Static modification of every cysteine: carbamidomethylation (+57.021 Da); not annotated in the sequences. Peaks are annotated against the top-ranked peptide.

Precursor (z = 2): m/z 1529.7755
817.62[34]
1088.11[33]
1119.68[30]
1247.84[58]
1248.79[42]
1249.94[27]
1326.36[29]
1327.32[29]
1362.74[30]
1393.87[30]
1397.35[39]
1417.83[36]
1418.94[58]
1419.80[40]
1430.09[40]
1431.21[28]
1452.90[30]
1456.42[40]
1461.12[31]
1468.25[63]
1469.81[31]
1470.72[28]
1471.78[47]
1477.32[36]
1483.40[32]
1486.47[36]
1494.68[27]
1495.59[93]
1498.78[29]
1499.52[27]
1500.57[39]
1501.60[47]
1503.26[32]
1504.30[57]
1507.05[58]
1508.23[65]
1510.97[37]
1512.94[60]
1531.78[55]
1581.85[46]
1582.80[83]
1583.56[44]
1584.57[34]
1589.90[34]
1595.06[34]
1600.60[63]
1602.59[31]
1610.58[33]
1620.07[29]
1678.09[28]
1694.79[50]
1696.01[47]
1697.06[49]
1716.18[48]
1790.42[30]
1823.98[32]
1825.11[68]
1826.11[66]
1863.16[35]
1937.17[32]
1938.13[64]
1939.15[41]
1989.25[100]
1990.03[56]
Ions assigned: 817.62: y7, 1247.84: y11, 1417.83: y13 +GI, 1531.78: y14 +N, 1694.79: y15 +Y, 1823.98: y16 +E, 1937.17: y17 +L, 1486.47: y27^2, 1248.79: y11 13C
Call: SIAEMGAYVSLLEYNGIEGMILLSELSR (strong)
Calculated monoisotopic mass: 3057.5403 Da | Bond coverage: 8 of 27 | Neutral mass: 3057.536 Da | Order not shown by the fragments: I2-L11, G16-I17, E18-I21, L22-R28

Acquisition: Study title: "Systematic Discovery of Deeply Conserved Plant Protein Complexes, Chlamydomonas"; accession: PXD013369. Origin (species): Chlamydomonas reinhardtii. Sample details: run type: fraction series; strain: UTEX 2337 (cell wall-less); material: whole cells; extract: nuclear extract (CelLytic PN kit); method: size exclusion fractionation (BioSep-SEC-s4000), Orbitrap Fusion; fraction: 27. Protease: trypsin. Fragment m/z values are accurate only to about 0.5.